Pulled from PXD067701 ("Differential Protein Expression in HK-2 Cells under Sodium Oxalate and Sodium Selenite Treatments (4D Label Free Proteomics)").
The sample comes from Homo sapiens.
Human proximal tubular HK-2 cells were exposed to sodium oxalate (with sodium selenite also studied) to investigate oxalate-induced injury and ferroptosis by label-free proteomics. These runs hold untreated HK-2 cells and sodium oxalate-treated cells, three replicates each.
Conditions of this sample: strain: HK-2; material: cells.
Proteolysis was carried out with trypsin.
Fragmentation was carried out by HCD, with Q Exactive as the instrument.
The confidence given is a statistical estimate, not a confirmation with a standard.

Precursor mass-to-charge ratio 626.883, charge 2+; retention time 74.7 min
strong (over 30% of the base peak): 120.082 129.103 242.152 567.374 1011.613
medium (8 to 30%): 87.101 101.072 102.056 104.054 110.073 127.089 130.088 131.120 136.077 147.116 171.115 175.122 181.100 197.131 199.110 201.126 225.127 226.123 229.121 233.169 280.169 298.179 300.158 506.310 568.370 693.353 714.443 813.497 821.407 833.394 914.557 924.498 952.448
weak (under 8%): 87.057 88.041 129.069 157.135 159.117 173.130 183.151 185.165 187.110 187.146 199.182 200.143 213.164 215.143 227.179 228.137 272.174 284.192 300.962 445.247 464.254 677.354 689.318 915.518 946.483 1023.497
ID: LQPTVFPVVPR
Conf.: 99%
Lower-ranked matches: none found
Modifications: none; Molecular formula: C60H97N15O14; Calculated monoisotopic mass: 1251.7339 Da; Cleavages seen: 7 of 10; Protein's organism: Homo sapiens; Peptide ends: one end was not made by the enzyme; Order not fixed by the main ion series: L1-Q2, P7-V9
Matched peaks: 101.072 = immonium Q; 120.082 = immonium F; 175.122 = y1; 225.127 = b2-NH3; 242.152 = b2; 272.174 = y2; 280.169 = int PTV-H2O; 284.192 = y5++; 298.179 = int PTV; 506.310 = y9++; 567.374 = y5; 714.443 = y6; 813.497 = y7; 914.557 = y8; 1011.613 = y9